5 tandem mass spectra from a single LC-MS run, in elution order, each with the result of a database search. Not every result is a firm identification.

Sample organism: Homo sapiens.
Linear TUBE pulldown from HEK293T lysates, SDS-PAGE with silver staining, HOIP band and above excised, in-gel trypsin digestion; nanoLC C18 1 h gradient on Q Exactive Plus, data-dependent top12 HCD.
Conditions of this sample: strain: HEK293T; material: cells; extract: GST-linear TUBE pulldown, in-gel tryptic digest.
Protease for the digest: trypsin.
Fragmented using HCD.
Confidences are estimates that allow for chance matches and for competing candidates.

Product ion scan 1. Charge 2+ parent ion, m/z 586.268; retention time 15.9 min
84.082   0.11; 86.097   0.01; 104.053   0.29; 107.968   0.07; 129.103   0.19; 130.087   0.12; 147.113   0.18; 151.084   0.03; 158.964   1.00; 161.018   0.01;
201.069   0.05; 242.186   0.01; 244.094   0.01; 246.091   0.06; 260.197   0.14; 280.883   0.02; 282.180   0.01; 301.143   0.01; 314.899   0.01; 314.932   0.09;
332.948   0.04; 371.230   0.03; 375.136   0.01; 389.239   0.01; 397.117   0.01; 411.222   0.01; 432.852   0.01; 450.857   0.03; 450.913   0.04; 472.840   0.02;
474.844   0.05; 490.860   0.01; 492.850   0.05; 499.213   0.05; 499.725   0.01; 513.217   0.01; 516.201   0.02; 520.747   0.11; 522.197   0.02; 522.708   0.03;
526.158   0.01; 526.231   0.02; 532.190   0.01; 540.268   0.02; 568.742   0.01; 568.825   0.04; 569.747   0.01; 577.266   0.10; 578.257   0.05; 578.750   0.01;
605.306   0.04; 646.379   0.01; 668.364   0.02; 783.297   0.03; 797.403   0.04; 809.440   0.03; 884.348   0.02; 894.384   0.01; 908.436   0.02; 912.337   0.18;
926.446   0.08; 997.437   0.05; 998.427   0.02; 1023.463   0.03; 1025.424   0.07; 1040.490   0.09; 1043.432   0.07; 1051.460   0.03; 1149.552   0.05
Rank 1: MNEEKEELK with a sodium ion in place of a proton (+21.982 Da) (unlocalised) [90%]
Peaks accounted for: 84.082 imm K-NH3; 86.097 imm L/I; 104.053 imm M; 129.103 y1-H2O; 130.087 y1-NH3; 147.113 y1; 242.186 y2-H2O; 246.091 b2; 260.197 y2; 371.230 y3-H2O; 375.136 b3; 389.239 y3; 513.217 b8++; 520.747 y8++; 526.158 b4; 577.266 precursor-H2O++; 646.379 y5; 783.297 b6; 797.403 y6; 884.348 a7; 908.436 y7-H2O; 912.337 b7; 926.446 y7; 1023.463 y8-NH3; 1025.424 b8; 1040.490 y8

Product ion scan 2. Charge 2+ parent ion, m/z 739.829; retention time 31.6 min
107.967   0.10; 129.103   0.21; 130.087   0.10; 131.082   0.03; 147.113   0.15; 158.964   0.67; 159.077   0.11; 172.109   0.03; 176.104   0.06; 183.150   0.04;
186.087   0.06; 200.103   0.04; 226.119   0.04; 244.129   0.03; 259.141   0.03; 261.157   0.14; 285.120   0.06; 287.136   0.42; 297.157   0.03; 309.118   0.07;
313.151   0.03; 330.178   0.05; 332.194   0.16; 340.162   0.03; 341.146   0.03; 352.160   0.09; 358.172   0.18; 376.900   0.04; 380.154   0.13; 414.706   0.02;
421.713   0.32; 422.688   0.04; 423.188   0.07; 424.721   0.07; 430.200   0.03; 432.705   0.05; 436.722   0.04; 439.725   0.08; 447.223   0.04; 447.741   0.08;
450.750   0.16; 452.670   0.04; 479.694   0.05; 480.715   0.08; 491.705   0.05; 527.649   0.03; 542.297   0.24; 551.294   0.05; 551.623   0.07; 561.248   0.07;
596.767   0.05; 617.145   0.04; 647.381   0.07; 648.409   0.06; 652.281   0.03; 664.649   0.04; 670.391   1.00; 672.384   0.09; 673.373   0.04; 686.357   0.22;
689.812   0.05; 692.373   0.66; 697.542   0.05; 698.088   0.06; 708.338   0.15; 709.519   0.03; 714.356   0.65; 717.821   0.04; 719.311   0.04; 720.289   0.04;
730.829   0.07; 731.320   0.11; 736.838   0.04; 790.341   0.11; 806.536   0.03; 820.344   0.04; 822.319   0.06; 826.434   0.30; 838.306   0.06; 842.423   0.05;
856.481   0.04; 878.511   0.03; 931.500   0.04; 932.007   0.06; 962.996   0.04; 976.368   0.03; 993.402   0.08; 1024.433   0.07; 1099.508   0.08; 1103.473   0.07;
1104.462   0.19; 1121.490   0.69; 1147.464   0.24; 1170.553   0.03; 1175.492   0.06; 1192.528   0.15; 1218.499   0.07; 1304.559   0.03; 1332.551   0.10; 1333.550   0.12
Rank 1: TGQAPGFSYTDANK plus a sodium ion in place of a proton (+21.982 Da), site not determined [90%]
Peaks accounted for: 129.103 y1-H2O; 130.087 y1-NH3; 131.082 a2; 147.113 y1; 159.077 b2; 226.119 internal-APG; 244.129 y2-NH3; 259.141 a3; 261.157 y2; 287.136 b3; 297.157 internal-QAP; 330.178 a4; 332.194 y3; 340.162 b4-H2O; 341.146 b4-NH3; 358.172 b4; 561.248 y10++; 596.767 y11++; 652.281 y12-NH3++; 730.829 precursor-H2O++; 731.320 precursor-NH3++; 820.344 y7; 1024.433 y9; 1103.473 y10-H2O; 1104.462 y10-NH3; 1121.490 y10; 1147.464 b11; 1175.492 y11-NH3; 1192.528 y11; 1218.499 b12; 1304.559 a13; 1332.551 b13; 1333.550 b13 M+1

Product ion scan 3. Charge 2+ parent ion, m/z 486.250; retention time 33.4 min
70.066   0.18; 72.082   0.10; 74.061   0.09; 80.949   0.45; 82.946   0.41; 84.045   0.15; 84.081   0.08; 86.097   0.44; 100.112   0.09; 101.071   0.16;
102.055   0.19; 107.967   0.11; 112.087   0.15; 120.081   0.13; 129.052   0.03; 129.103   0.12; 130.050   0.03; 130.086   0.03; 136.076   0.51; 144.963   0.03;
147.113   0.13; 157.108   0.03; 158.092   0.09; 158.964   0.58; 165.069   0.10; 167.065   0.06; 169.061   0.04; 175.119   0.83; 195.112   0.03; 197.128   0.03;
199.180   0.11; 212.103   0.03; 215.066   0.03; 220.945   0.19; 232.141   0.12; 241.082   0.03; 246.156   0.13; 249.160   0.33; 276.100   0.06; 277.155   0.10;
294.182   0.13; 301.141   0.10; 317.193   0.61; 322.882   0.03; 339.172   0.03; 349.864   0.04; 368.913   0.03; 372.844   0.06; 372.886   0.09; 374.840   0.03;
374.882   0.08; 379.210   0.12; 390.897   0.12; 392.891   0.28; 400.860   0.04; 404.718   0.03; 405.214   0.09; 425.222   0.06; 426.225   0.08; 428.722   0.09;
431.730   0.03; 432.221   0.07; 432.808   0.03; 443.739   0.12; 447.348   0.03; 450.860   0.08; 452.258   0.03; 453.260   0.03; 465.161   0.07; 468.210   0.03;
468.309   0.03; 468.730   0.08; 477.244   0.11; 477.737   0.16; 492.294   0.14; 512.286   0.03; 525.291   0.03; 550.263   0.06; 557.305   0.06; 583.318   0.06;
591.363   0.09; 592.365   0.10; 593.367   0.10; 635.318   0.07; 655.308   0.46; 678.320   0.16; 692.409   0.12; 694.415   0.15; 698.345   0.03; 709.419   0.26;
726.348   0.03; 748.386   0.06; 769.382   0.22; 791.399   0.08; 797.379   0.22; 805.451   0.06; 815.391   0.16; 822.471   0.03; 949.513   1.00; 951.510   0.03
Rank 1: YLQLDAAR with a sodium ion in place of a proton (+21.982 Da) (unlocalised) [90%]
Peaks accounted for: 84.045 imm Q-NH3; 86.097 imm L/I; 101.071 imm Q; 112.087 imm R-NH3; 136.076 imm Y; 157.108 y1-H2O; 158.092 y1-NH3; 175.119 y1; 246.156 y2; 249.160 a2; 277.155 b2; 317.193 y3; 339.172 y6-H2O++; 404.718 y7++; 405.214 b3; 477.244 precursor-H2O++; 477.737 precursor-NH3++; 550.263 y5-NH3; 655.308 b5; 678.320 y6-NH3; 698.345 a6; 726.348 b6; 769.382 a7; 791.399 y7-NH3; 797.379 b7

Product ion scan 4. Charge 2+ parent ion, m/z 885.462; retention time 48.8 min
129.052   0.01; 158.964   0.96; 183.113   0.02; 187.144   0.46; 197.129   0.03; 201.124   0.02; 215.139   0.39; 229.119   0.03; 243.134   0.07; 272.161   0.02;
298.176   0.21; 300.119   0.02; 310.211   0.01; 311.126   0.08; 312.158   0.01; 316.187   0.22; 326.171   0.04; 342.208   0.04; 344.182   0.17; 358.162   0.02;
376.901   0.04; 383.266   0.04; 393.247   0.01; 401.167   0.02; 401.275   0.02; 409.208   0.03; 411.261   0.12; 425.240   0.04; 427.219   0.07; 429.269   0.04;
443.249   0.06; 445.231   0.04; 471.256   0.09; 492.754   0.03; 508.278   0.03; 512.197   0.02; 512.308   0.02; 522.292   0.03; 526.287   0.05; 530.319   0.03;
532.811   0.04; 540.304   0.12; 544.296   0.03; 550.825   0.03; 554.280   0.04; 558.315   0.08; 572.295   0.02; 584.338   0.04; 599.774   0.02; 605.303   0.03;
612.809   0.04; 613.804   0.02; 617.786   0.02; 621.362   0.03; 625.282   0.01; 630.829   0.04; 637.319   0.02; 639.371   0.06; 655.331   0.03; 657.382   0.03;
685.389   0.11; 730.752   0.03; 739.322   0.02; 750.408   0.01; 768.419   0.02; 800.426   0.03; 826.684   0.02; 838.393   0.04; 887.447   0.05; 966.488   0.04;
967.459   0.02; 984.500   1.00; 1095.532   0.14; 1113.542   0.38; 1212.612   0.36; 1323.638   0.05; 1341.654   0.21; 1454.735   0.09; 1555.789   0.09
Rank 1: TITLEVEPSDTIE[-18.0106]NVK [75%]
Peaks accounted for: 187.144 a2; 197.129 b2-H2O; 201.124 internal-EV-CO; 215.139 b2; 229.119 internal-EV; 243.134 internal-LE; 298.176 b3-H2O; 300.119 internal-PSD; 316.187 b3; 326.171 internal-VEP; 344.182 internal-TLE; 358.162 internal-EVE; 401.167 internal-PSDT; 401.275 a4; 411.261 b4-H2O; 429.269 b4; 443.249 internal-TLEV; 471.256 y4; 492.754 y9++; 530.319 a5; 540.304 b5-H2O; 558.315 b5; 584.338 y5; 625.282 internal-PSDTIE[-18.0106]; 639.371 b6-H2O; 657.382 b6; 685.389 y6; 768.419 b7-H2O; 887.447 y8; 966.488 y9-H2O; 984.500 y9; 1095.532 y10-H2O; 1113.542 y10; 1212.612 y11; 1323.638 y12-H2O; 1341.654 y12; 1454.735 y13; 1555.789 y14

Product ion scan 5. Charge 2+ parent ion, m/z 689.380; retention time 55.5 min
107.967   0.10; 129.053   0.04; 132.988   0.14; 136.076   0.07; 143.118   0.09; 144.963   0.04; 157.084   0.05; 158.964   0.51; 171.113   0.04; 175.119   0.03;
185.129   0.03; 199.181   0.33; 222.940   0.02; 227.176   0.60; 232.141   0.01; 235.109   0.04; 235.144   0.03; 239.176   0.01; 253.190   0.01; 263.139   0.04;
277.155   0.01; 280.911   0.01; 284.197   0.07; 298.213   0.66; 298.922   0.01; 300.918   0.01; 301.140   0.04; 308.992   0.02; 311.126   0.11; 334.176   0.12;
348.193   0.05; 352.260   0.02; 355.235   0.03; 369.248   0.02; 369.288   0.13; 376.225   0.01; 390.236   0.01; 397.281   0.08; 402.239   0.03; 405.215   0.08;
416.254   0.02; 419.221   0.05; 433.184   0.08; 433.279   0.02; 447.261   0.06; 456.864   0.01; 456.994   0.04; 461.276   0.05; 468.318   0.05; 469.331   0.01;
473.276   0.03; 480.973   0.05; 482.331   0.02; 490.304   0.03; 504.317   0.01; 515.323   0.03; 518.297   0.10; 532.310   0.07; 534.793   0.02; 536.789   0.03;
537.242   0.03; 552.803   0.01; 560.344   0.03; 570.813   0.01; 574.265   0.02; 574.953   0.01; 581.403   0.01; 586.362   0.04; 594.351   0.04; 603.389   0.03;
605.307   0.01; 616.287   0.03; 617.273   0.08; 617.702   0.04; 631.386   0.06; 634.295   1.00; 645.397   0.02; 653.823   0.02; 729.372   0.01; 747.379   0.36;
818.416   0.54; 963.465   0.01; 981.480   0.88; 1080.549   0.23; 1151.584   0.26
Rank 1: LLAVYALPSW[+31.9898]GR [90%]
Modified residues: dioxidation on W10
Peaks accounted for: 136.076 imm Y; 143.118 internal-AV-CO; 171.113 internal-AV; 175.119 y1; 185.129 internal-LA; 199.181 a2; 227.176 b2; 232.141 y2; 235.109 internal-YA; 235.144 internal-VY-CO; 263.139 internal-VY; 284.197 internal-LAV; 298.213 b3; 334.176 internal-AVY; 348.193 internal-YAL; 369.288 a4; 397.281 b4; 405.215 internal-AVYA; 433.184 y3-NH3; 447.261 internal-LAVY; 537.242 y4; 560.344 b5; 603.389 a6; 616.287 y5-H2O; 617.273 y5-NH3; 631.386 b6; 634.295 y5; 729.372 y6-H2O; 747.379 y6; 818.416 y7; 963.465 y8-H2O; 981.480 y8; 1080.549 y9; 1151.584 y10